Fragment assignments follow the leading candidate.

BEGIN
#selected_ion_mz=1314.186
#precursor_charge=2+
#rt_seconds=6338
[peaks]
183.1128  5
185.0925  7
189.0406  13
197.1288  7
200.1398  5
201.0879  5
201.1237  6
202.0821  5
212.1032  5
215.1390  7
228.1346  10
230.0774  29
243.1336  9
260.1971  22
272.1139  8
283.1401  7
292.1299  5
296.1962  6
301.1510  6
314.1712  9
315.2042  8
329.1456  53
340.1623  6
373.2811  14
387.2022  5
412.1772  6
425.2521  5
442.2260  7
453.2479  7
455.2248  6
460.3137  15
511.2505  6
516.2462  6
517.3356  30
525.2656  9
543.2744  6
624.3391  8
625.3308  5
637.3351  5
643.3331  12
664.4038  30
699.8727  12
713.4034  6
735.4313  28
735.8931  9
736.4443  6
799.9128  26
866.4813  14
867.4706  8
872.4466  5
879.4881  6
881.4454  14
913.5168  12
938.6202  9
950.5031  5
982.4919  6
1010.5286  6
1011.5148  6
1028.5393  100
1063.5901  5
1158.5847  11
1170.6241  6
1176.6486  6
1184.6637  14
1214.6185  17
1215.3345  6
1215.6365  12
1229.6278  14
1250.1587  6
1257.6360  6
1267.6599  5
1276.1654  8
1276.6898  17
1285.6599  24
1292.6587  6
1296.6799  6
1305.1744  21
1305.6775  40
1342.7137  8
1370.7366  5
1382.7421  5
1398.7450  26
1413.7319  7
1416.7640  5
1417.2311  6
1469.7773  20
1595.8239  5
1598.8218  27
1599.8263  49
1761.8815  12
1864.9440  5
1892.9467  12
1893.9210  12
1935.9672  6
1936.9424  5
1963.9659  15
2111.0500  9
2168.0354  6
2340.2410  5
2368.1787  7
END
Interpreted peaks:
260.20 → y2
373.28 → y3
460.31 → y4
517.34 → y5
664.40 → y6
735.43 → y7
866.48 → y8
1158.58 → y10
1229.63 → y11
1342.71 → y12
1413.73 → y13
1599.83 → y14
243.13 → b2
713.40 → b6
913.52 → b8
1028.54 → b9
1214.62 → b10
1285.66 → b11
643.33 → b11^2
1398.75 → b12
699.87 → b12^2
1469.78 → b13
1598.82 → b14
799.91 → b14^2
1761.88 → b15
881.45 → b15^2
1892.95 → b16
1963.97 → b17
982.49 → b17^2
2111.05 → b18
2168.04 → b19
2368.18 → b21
1010.53 → b9-H2O
1011.51 → b9-NH3
1267.66 → b11-H2O
872.45 → b15-H2O^2
215.14 → a2
1370.74 → a12
1935.97 → a17
1305.17 → p-H2O^2
1305.68 → p-NH3^2
183.11 → internal VT-H2O
201.09 → internal AE
201.12 → internal VT
292.13 → internal FGS
314.17 → internal LAE
Likeliest peptide: ELVTNRTVDWALAEYMAFGSLLK (confidence 95%)
Modified residues: none; Chemical formula: C120H187N29O35S; Matched intensity: 63%; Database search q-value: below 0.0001; Species: Mus musculus

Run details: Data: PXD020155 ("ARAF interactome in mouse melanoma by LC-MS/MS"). The sample under study is from Mus musculus. Experimental condition: strain: NRAS-mutated mouse melanoma cells; material: cultured melanoma cells; medium: HAM F-12 with 10% fetal bovine serum; extract: anti-ARAF immunoprecipitation, on-bead tryptic digest. Digestion protease: trypsin. Instrument: Q Exactive HF-X; fragmentation: HCD.